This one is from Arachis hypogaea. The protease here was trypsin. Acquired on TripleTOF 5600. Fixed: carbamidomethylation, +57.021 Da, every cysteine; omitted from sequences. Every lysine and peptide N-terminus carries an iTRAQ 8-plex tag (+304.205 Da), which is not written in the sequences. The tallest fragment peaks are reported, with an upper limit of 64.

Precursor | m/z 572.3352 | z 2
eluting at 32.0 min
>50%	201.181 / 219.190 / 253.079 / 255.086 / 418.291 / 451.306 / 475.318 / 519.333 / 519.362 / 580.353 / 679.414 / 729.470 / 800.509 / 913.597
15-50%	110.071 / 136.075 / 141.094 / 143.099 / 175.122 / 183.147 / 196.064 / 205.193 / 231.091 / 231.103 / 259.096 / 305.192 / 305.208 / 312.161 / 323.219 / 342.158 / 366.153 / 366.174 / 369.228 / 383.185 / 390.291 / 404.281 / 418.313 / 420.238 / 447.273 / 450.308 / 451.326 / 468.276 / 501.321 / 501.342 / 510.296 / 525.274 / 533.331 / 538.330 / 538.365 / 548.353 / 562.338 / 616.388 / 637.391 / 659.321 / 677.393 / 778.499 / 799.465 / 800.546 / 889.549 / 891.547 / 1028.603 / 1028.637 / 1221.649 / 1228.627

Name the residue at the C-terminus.
Proline [P].

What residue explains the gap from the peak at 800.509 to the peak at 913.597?
The gap is 113.088, which matches leucine or isoleucine (L/I), residue mass 113.084.

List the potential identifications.
ITPIAIDP 0.99

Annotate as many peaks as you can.
y2 at 231.091 | b1 at 418.291 | b2 at 519.333 | b3 at 616.388 | b4 at 729.470 | b5 at 800.509 | b6 at 913.597 | b7 at 1028.637 | y5-H2O at 510.296 | b2-H2O at 501.342 | a1 at 390.291 | tag ion at 305.208